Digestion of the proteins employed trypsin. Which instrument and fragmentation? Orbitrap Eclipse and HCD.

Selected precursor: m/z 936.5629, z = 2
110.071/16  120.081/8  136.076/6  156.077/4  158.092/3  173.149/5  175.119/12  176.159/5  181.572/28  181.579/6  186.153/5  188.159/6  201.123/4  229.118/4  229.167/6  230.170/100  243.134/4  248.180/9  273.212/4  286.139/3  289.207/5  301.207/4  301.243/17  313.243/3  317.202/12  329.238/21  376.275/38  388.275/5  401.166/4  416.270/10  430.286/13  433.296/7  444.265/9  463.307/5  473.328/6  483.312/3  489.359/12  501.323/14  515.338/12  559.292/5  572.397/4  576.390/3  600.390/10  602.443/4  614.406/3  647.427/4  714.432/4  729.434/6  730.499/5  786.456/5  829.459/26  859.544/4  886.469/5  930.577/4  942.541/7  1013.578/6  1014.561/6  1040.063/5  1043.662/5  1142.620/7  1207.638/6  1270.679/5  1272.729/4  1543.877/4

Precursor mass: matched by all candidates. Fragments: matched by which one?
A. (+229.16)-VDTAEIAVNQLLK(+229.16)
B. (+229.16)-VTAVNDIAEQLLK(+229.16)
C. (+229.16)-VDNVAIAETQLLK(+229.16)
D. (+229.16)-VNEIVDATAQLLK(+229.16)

The peptide is (+229.16)-VTAVNDIAEQLLK(+229.16) (B). Ion matches (b and y): 9 for A, 19 for B, 9 for C and 8 for D.

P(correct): 0.99
Labelled peaks: whole tag 230.170, a1 301.243, b1 329.238, y1 376.275, b2 430.286, a3 473.328, b3-H2O 483.312, y2 489.359, b3 501.323, a4 572.397, b4 600.390, y3 602.443, b5 714.432, y4 730.499, b6 829.459, y5 859.544, y6 930.577, b7 942.541, b8 1013.578, y7 1043.662, b9 1142.620, b10 1270.679, y9 1272.729, y12 1543.877